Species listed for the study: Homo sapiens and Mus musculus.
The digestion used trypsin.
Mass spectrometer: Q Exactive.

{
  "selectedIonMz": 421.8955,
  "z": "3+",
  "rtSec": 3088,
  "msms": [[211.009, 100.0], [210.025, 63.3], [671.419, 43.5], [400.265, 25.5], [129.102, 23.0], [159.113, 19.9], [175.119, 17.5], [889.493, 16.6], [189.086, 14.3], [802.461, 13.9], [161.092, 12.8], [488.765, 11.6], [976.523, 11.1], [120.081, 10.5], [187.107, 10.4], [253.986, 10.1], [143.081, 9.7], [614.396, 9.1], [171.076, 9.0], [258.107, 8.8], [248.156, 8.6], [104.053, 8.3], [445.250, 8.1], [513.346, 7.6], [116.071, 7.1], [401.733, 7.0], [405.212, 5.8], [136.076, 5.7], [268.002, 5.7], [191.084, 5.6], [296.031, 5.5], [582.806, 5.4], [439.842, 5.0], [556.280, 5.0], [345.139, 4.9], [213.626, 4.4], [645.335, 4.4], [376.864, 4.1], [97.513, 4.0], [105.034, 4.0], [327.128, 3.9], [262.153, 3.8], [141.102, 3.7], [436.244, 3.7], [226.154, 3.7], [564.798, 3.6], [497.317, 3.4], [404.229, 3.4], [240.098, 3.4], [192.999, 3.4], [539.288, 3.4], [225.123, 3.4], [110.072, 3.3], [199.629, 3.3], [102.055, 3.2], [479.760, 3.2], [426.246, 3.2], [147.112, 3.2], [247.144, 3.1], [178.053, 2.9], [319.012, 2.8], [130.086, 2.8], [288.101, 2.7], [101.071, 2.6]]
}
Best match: VSTSSMGTLPKR
Reliability: 99%
Chemical formula: C52H94N16O18S
Calculated mass: 1262.6653 Da
Error: -0.5 ppm
Protein match: Hydroxymethylglutaryl-CoA lyase, mitochondrial (HMGCL, P35914)
Location: 21-32
Organism: Homo sapiens
Measured neutral mass: 1262.665 Da
Residues the ladder does not order: P10-K11
Fragment assignments: y1 (175.119) | y3 (400.265) | y4 (513.346) | y5 (614.396) | y6 (671.419) | y7 (802.461) | y7²⁺ (401.733) | y8 (889.493) | y8²⁺ (445.250) | y9 (976.523) | y9²⁺ (488.765) | y10²⁺ (539.288) | y11²⁺ (582.806) | b2 (187.107) | y8-H2O²⁺ (436.244) | y9-H2O²⁺ (479.760) | a2 (159.113) | imm(M) (104.053)